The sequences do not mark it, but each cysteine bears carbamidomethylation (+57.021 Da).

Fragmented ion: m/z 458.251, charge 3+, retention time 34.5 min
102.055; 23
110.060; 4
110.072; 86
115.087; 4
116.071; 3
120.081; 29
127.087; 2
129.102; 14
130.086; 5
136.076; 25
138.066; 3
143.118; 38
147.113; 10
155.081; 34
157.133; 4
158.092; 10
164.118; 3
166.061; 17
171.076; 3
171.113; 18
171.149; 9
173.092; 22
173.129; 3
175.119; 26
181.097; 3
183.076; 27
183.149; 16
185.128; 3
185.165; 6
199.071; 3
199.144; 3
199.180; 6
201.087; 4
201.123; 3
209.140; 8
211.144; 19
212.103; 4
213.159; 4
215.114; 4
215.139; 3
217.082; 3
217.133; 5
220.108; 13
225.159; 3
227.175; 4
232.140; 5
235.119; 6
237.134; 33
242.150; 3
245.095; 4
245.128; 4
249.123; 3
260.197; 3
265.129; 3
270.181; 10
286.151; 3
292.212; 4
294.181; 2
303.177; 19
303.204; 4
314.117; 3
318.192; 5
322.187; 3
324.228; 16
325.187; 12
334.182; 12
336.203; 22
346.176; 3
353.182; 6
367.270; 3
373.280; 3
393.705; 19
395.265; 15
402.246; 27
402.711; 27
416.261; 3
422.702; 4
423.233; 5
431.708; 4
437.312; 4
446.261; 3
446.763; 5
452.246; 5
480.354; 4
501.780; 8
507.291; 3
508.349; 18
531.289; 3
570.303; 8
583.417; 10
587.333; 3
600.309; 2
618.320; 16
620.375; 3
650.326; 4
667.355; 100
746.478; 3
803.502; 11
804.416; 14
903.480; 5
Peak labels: y1 +R = 175.119, y2 +F = 322.187, y3 +T = 423.233, y4 +F = 570.303, y5 +P = 667.355, y5^2+ = 334.182, y6 +H = 804.416, y6^2+ = 402.711, y7 +V = 903.480, y7^2+ = 452.246, y8^2+ +V = 501.780, b2 +EA = 201.087, y1-NH3 = 158.092, y5-NH3 = 650.326, y6-H2O^2+ = 393.705, b2-H2O = 183.076, b4-H2O = 353.182, a1 = 102.055, a2 = 173.092, int(GL-CO) = 143.118, int(GL) = 171.113, int(VV-CO) = 171.149, int(LV-CO) = 185.165, int(VV) = 199.144, int(VH-CO) = 209.140, int(LV) = 213.159, int(PF-CO) = 217.133, int(HP) = 235.119, int(VH) = 237.134, int(AGL) = 242.150, int(PF) = 245.128, int(FT) = 249.123, int(GLV) = 270.181, int(VVH) = 336.203, int(PFT) = 346.176, Imm-H = 110.072, Imm-F = 120.081
Putative peptide: EAGLVVHPFTFR
Probability correct: 0.99
Modifications: none
Elemental formula: C65H97N17O16
Protein match: glycerophosphodiester phosphodiesterase (glpQ, B6EMY9)
Position in protein: 297-308
Organism: Aliivibrio salmonicida
Likely also present: LPLLAPM[+15.9949]SEVAGR/3 at m/z 457.26, with b2 = 211.144, y2 = 232.140, y3 = 303.177, b3 = 324.228, y4 = 402.246, b4 = 437.312, b5 = 508.349, y5 = 531.289, y6 = 618.320

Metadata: organism=Aliivibrio salmonicida LFI1238. Digestion of the proteins employed trypsin. The spectra come from Q Exactive, and fragmentation was by HCD.